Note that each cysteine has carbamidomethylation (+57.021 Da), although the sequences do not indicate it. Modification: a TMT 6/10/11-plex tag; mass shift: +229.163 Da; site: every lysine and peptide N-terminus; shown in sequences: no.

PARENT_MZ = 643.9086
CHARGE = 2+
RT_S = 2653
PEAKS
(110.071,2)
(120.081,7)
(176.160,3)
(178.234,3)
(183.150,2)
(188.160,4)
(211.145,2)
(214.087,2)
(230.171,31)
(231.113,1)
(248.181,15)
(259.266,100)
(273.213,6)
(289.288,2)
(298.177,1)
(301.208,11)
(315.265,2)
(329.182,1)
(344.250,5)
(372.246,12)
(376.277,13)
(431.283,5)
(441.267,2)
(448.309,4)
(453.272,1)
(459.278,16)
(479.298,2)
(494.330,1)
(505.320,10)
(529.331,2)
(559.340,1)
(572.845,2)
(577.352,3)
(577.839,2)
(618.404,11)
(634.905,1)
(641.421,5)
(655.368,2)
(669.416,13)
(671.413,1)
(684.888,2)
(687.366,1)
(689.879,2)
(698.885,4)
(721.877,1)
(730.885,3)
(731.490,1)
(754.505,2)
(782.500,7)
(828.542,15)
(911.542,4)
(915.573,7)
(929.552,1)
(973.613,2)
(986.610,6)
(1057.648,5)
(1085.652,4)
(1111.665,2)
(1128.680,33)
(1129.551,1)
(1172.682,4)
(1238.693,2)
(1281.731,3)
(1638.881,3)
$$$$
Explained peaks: y(1) = 376.277, y(2) = 505.320, y(3) = 618.404, y(4) = 731.490, y(5) = 828.542, y(6) = 915.573, y(7) = 986.610, b(1) = 301.208, b(2) = 372.246, b(3) = 459.278, b(5) = 669.416, b(6) = 782.500, b(7) = 911.542, b(3)-H2O = 441.267, a(1) = 273.213, a(2) = 344.250, a(3) = 431.283, a(5) = 641.421, a(6) = 754.505, prec-H2O++ = 634.905, int SPI = 298.177, int PIIE = 453.272, whole tag = 230.171
Best hit: AASPIIEK
Assignment confidence: very strong
Next best: -
Mods: only the fixed ones
Chemical formula: C53[13C]8H105N11[15N]2O16
Precursor error: +1.2 ppm
Explained intensity: 44%
Bond coverage: 7 of 7
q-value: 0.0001
Protein: Large ribosomal subunit protein uL22 (rplV, P42060)
Residues: 42-49
Observed mass: 1285.803 Da
Order not shown by the fragments: none

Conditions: organism=Bacillus subtilis PY79. Conditions of this sample: strain: PY79; material: mature spores; extract: high pH reversed-phase peptide fraction; fraction: 5. Proteins were digested with trypsin. The mass spectrometer was Orbitrap Fusion.